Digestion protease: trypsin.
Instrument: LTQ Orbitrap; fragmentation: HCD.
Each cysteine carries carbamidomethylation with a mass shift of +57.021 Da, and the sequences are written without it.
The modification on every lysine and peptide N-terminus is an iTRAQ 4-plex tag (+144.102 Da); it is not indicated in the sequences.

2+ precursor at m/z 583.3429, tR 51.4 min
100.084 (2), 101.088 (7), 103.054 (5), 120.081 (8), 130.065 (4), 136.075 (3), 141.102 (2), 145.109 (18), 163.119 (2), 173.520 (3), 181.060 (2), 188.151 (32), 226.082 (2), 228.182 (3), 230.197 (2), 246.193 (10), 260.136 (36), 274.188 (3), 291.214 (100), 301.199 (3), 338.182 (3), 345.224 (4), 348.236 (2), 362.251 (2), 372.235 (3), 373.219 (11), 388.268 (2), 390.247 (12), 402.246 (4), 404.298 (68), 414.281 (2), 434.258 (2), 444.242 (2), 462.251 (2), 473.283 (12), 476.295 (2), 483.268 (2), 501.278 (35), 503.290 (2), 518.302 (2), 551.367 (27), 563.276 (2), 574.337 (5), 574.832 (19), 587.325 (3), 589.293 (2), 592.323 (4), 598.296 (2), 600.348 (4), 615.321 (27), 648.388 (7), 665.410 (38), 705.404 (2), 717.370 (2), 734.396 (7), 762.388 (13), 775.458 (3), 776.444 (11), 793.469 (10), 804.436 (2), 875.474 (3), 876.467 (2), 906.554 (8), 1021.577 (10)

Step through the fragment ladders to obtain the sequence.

A neutral mass of 1164.671 Da follows from the precursor at m/z 583.3429 with charge 2+.

y ladder (C-terminus first), start = water + proton (19.018):
y1 291.214: +272.196 = K(+144.10)
y2 404.298: +113.084 = L/I
y3 551.367: +147.069 = F
y4 665.410: +114.043 = N
y5 793.469: +128.059 = Q
y6 906.554: +113.085 = L/I
MH+ minus the last y ion: 259.12 = D with the terminal +144.10

The b series goes from the N-terminus, and its starting value is a proton (1.007):
b1 260.136: +259.129 = D with the terminal +144.10
b2 373.219: +113.083 = L/I
b3 501.278: +128.059 = Q
b4 615.321: +114.043 = N
b5 762.388: +147.067 = F
b6 875.474: +113.086 = L/I
MH+ minus water minus the last b ion: 272.19 = K(+144.10)

Matched peptide: DLQNFLK. Calculated mass: 1164.675 Da. The mass differences alone cannot distinguish L from I.

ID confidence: secure, 99%
Assigned peaks: Imm-F 120.081, whole tag 145.109, b1 260.136, y1-NH3 274.188, y1 291.214, a2 345.224, b2 373.219, y2 404.298, a3 473.283, b3-H2O 483.268, b3 501.278, y3 551.367, precursor-H2O++ 574.337, precursor-NH3++ 574.832, a4 587.325, b4-NH3 598.296, b4 615.321, y4-NH3 648.388, y4 665.410, a5 734.396, b5 762.388, y5-NH3 776.444, y5 793.469, b6 875.474, y6 906.554